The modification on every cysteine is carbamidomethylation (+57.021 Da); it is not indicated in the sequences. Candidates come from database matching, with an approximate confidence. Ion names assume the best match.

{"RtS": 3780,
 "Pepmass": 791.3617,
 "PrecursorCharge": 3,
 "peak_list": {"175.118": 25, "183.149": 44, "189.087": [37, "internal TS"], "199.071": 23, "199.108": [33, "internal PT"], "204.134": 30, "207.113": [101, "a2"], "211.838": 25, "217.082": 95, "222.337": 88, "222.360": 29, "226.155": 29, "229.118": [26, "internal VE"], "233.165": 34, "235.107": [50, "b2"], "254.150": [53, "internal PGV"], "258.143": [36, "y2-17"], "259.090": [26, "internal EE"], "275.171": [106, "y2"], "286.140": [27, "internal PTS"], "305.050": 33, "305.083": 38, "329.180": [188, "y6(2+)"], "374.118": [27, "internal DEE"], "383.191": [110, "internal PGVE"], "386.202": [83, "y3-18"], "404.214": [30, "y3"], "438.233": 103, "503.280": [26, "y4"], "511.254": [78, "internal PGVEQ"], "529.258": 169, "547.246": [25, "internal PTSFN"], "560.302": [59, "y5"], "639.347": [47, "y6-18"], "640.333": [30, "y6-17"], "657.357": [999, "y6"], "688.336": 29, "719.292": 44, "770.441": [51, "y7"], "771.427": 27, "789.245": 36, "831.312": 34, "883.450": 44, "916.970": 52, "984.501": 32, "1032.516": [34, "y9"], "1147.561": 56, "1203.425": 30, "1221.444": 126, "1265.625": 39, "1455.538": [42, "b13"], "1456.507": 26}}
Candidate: AYPTSFNGDEEEDFIPGVEQK (confidence 90%)
Formula: C105H150N24O39
Theoretical neutral mass: 2371.0492 Da
Matched intensity: 63%
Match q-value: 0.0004
Protein match: Glycogen [starch] synthase (SMACR_06646, A0A8S8ZZL8)
Residues: 606-626
Taxon: Sordaria macrospora
Order taken from the database: A1-Y2, P3-E12, Q20-K21

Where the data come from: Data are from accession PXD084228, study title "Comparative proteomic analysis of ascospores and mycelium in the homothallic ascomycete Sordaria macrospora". organism=Sordaria macrospora. Mycelium (liquid SWG, 4 days) or ascospores (solid SWG, 9-12 days) ground in liquid nitrogen, lysed; 12% SDS-PAGE lanes cut into 6 slices, in-gel digestion, C18 STAGE tips; nanoLC C18 on Q Exactive HF, data-dependent top-10 HCD. Sample conditions: genotype: wild type; medium: SWG medium. Protease for the digest: trypsin. Precursors were fragmented using HCD; instrument: Q Exactive HF.